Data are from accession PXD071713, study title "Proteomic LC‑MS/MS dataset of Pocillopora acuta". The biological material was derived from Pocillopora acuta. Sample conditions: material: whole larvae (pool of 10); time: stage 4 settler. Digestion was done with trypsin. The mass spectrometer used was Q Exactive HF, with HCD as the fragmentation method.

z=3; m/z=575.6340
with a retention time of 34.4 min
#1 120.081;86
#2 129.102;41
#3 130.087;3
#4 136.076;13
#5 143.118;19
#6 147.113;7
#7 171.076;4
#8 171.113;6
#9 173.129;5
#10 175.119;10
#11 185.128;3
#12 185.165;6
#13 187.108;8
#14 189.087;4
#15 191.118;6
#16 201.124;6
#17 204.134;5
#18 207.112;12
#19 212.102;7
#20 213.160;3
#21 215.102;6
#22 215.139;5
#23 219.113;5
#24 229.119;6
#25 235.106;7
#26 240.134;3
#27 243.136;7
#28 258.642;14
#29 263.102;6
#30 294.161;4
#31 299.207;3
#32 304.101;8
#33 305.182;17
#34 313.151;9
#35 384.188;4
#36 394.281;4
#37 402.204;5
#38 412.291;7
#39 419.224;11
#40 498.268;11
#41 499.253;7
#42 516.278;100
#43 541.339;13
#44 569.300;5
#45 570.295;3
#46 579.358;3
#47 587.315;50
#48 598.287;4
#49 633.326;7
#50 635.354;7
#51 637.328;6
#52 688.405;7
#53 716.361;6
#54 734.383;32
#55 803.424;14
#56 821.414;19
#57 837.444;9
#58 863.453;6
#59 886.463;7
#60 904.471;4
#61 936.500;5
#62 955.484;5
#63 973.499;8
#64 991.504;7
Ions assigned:
147.113 → y_1+
204.134 → y_2+
305.182 → y_3+
419.224 → y_4+
516.278 → y_5+
258.642 → y_5++
587.315 → y_6+
294.161 → y_6++
734.383 → y_7+
821.414 → y_8+
171.113 → b_2+
299.207 → b_3+
412.291 → b_4+
541.339 → b_5+
688.405 → b_6+
803.424 → b_7+
904.471 → b_8+
991.504 → b_9+
129.102 → y_1-H2O+
130.087 → y_1-NH3+
187.108 → y_2-NH3+
498.268 → y_5-H2O+
499.253 → y_5-NH3+
569.300 → y_6-H2O+
394.281 → b_4-H2O+
886.463 → b_8-H2O+
973.499 → b_9-H2O+
143.118 → a_2+
171.076 → TS-H2O internal
189.087 → TS internal
191.118 → FA-CO internal
207.112 → SF-CO internal
212.102 → PN internal
215.139 → LE-CO internal
219.113 → FA internal
235.106 → SF internal
243.136 → LE internal
263.102 → FD internal
313.151 → PNT internal
384.188 → APNT internal
120.081 → imm. F
First choice: GLKLEFDTSFAPNTGK - confident
Modifications: none
Chemical formula: C78H121N19O25
Monoisotopic mass: 1723.8781 Da
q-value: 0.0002
Precursor neutral mass: 1723.880 Da
Residues the ladder does not order: G1-L2